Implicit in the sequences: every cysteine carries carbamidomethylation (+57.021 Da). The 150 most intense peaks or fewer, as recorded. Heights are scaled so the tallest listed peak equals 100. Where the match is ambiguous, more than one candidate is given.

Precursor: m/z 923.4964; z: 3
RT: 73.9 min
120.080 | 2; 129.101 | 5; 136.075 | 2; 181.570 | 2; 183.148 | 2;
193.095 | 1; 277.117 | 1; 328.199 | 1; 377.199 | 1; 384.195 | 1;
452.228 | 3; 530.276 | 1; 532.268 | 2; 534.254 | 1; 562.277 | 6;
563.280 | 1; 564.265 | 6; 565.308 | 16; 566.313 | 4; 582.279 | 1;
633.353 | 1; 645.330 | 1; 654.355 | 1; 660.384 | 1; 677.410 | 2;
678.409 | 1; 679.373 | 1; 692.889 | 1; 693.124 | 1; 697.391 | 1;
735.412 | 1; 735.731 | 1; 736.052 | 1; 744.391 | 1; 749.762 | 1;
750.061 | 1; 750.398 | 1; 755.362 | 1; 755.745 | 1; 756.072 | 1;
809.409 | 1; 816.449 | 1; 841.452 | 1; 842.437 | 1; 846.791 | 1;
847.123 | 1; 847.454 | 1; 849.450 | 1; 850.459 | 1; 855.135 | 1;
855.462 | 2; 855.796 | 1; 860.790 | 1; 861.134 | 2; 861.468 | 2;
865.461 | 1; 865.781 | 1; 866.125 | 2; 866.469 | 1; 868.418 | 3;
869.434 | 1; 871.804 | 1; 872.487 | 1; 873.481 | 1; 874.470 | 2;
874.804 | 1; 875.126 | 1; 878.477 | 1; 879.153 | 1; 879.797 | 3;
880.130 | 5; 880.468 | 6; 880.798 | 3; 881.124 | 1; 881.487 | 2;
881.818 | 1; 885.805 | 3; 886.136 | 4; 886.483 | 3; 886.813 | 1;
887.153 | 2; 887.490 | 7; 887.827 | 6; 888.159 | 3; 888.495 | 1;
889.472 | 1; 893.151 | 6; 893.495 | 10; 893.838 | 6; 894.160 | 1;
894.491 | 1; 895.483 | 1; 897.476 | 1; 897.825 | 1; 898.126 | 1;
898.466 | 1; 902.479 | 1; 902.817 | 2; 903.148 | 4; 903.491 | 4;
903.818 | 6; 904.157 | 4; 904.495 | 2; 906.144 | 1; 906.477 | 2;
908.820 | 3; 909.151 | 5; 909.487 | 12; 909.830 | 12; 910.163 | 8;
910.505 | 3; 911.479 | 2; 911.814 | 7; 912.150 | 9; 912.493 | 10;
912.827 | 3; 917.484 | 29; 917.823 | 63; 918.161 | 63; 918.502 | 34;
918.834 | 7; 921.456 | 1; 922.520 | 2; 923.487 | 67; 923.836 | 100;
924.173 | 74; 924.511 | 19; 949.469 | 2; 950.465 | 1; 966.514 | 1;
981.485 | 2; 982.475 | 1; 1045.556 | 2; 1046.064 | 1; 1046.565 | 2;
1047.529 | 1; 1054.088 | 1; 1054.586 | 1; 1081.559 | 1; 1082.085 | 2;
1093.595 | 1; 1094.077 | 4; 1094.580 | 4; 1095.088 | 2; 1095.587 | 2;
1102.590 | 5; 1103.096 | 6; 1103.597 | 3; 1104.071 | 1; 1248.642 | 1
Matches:
  KVFERCELARTLKRLGMDGYRGI: 90%
Precursor mass error: -2.3 ppm
Intensity explained: 33%
Cleavages seen: 8 of 22
Protein match: Lysozyme C (LYZ, P61626)
Position in protein: 19-41
Species: Homo sapiens
Observed mass: 2767.467 Da
Peak identities: 918.161 parent-NH3(3+) 13C, 917.823 parent-NH3(3+), 918.502 parent-NH3(3+) 13C2, 917.484 parent-H2O(3+), 565.308 y5, 918.834 parent-NH3(3+) 13C3, 1103.096 b18(2+) 13C, 1102.590 b18(2+), 1094.077 b18-NH3(2+), 566.313 y5 13C, 1094.580 b18-NH3(2+) 13C, 880.798 y22(3+), 1103.597 b18(2+) 13C2, 949.469 b7, 1095.088 b18-NH3(2+) 13C2, 981.485 y9, 1046.565 y18-NH3(2+), 136.075 Imm-Y, 120.080 Imm-F, 1095.587 b18-NH3(2+) 13C3, 1248.642 y11-NH3, 328.199 y3-NH3, 816.449 b13(2+), 950.465 b7 13C, 660.384 b5, 277.117 internal-FE, 921.456 a7, 1093.595 b18-H2O(2+), 645.330 b10(2+), 966.514 y17-NH3(2+), 633.353 y11(2+)

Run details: Derived from Homo sapiens. Endogenous (native) tear fluid peptides were profiled to characterise circulating O-glycopeptides and how O-glycan proximity affects proteolytic cleavage. Tear fluid from two individual donors and one pooled sample was analysed label-free without enzymatic digestion. Experimental condition: material: tear fluid; extract: endogenous peptides (10 kDa filtrate). Undigested sample; no protease applied. Which instrument and fragmentation? Orbitrap Eclipse and HCD.